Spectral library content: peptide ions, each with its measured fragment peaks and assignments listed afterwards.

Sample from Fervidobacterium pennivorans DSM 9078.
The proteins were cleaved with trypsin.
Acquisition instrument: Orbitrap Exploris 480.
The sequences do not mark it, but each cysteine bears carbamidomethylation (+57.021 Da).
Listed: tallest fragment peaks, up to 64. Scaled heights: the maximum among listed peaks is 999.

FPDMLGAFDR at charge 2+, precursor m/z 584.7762
{120.081, 999} (imm(F))
{129.102, 539}
{130.086, 57}
{136.076, 148}
{143.117, 39}
{145.097, 48}
{147.113, 66}
{157.096, 52}
{157.133, 72}
{169.134, 42}
{173.092, 56}
{175.119, 347} (y1)
{183.149, 31}
{185.092, 114} (int(PD-CO))
{185.127, 43}
{185.164, 37}
{187.111, 32}
{187.144, 249}
{189.122, 38}
{197.128, 85}
{199.181, 53}
{201.123, 32}
{212.139, 31}
{213.087, 518} (int(PD))
{215.139, 93}
{217.134, 223} (a2)
{226.540, 55}
{228.135, 42}
{233.164, 31}
{243.134, 40}
{244.131, 36}
{245.129, 93} (b2)
{273.119, 32} (y2-NH3)
{288.203, 34}
{344.127, 290} (int(PDM))
{360.156, 194} (b3)
{415.192, 41}
{420.187, 41} (y3-NH3)
{429.217, 65}
{437.213, 60} (y3)
{457.210, 62} (int(PDML))
{463.198, 34} (a4)
{484.324, 55}
{491.192, 40} (b4)
{508.245, 62}
{511.242, 203} (y9++)
{535.321, 32}
{565.272, 764} (y5)
{576.283, 44}
{629.349, 32}
{644.306, 37}
{661.325, 94} (y6-NH3)
{678.356, 452} (y6)
{718.380, 46}
{774.412, 37}
{792.458, 40}
{809.395, 487} (y7)
{858.430, 57}
{875.460, 55}
{876.442, 32}
{924.424, 782} (y8)
{1004.502, 60}
{1021.477, 234} (y9)
{1117.590, 42}
Estimated confidence: secure

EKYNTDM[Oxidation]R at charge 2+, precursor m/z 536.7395
{120.081, 17}
{129.102, 999}
{136.076, 108} (imm(Y))
{139.086, 19}
{147.113, 29}
{157.133, 18}
{158.092, 19} (y1-NH3)
{171.077, 17}
{175.119, 106} (y1)
{179.048, 27}
{186.123, 43}
{195.113, 18}
{222.123, 110}
{226.542, 77}
{226.575, 23}
{234.090, 21}
{240.134, 429} (b2-H2O)
{241.141, 45}
{244.166, 104}
{247.144, 20}
{258.156, 304} (y2-CH4SO)
{276.101, 261}
{292.166, 16} (int(KY))
{320.162, 33}
{322.154, 218} (y2)
{373.182, 53} (y3-CH4SO)
{375.200, 25}
{385.187, 77}
{386.186, 16}
{401.726, 15}
{403.196, 62} (b3-H2O)
{421.209, 63} (b3)
{432.206, 15}
{437.181, 40} (y3)
{440.221, 45} (y7-CH4SO++)
{472.216, 73} (y7++)
{473.281, 23}
{474.230, 64} (y4-CH4SO)
{486.727, 21}
{487.224, 55}
{495.735, 81}
{500.210, 20}
{504.740, 16} (parent-CH4SO++)
{517.237, 24} (b4-H2O)
{519.229, 27}
{520.244, 22}
{527.738, 67} (parent-H2O++)
{528.226, 31} (parent-NH3++)
{571.243, 24}
{588.273, 197} (y5-CH4SO)
{618.310, 18}
{635.244, 24} (y5-NH3)
{652.271, 165} (y5)
{658.361, 57}
{659.356, 21}
{716.288, 22}
{724.311, 21}
{733.321, 41} (b6-H2O)
{734.312, 54}
{735.304, 20}
{751.336, 552} (y6-CH4SO)
{772.403, 87}
{798.307, 22} (y6-NH3)
{815.335, 290} (y6)
Estimated confidence: secure

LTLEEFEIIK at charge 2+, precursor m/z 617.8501
{120.081, 314} (imm(F))
{129.066, 45}
{129.102, 417} (y1-H2O)
{130.086, 221} (y1-NH3)
{133.043, 114}
{136.075, 228}
{142.122, 44}
{147.113, 451} (y1)
{181.061, 67}
{183.149, 302}
{187.144, 155} (a2)
{197.129, 77} (b2-H2O)
{211.144, 259}
{215.139, 246} (b2)
{217.133, 257}
{226.537, 71}
{226.569, 76}
{233.165, 68}
{242.185, 36} (y2-H2O)
{244.075, 51}
{245.128, 292}
{260.197, 38} (y2)
{272.070, 379}
{290.080, 36}
{292.165, 60}
{310.175, 393}
{328.187, 38}
{340.202, 40}
{357.214, 38}
{358.212, 233}
{377.127, 316}
{393.248, 36}
{409.244, 82}
{443.303, 38}
{456.281, 59}
{471.299, 53}
{486.307, 42}
{488.160, 51}
{508.313, 80}
{513.305, 151}
{518.297, 47}
{561.831, 999}
{569.365, 46}
{609.366, 62}
{609.866, 63}
{615.347, 57}
{637.353, 140}
{714.418, 93}
{716.434, 86}
{765.449, 324}
{778.427, 70} (y6)
{813.486, 178}
{827.503, 110}
{877.482, 45}
{878.532, 396}
{880.520, 59}
{907.477, 89} (y7)
{908.492, 40}
{926.570, 134}
{976.548, 88}
{1020.561, 95} (y8)
{1025.601, 428}
{1121.603, 35} (y9)
{1122.646, 147}
Estimated confidence: secure

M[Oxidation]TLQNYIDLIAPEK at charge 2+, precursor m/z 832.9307
{120.081, 920}
{129.067, 146}
{129.102, 858} (y1-H2O)
{130.066, 174}
{130.086, 226} (y1-NH3)
{132.081, 131}
{136.075, 724} (imm(Y))
{147.113, 464} (y1)
{155.082, 132}
{156.081, 565}
{157.098, 142}
{157.134, 173}
{159.092, 540}
{169.133, 255}
{174.092, 149}
{175.119, 239}
{183.150, 160}
{185.093, 179} (b2-CH4SO)
{185.129, 166}
{197.128, 307}
{199.182, 162}
{201.123, 252}
{211.145, 164}
{215.140, 127}
{221.095, 256} (a2)
{226.119, 180}
{226.538, 443}
{226.570, 317}
{227.102, 213}
{229.118, 226}
{242.151, 446}
{244.109, 349}
{244.167, 146}
{249.090, 909} (b2)
{260.086, 210}
{276.158, 143} (y2)
{342.206, 131} (int(IDL))
{344.164, 127} (b3-H2O)
{362.174, 275} (b3)
{370.211, 129}
{373.209, 999} (y3)
{390.200, 148}
{444.246, 712} (y4)
{654.336, 188}
{654.834, 247}
{670.417, 144} (y6)
{784.393, 148}
{785.445, 303} (y7)
{815.391, 244}
{816.421, 179}
{898.536, 270} (y8)
{900.505, 154}
{908.461, 165}
{1061.586, 218} (y9)
{1116.630, 146}
{1133.603, 143}
{1175.632, 400} (y10)
{1177.672, 126}
{1180.639, 163}
{1286.681, 173} (y11-NH3)
{1294.651, 153}
{1303.699, 246} (y11)
{1307.657, 229}
{1416.791, 176} (y12)
Estimated confidence: secure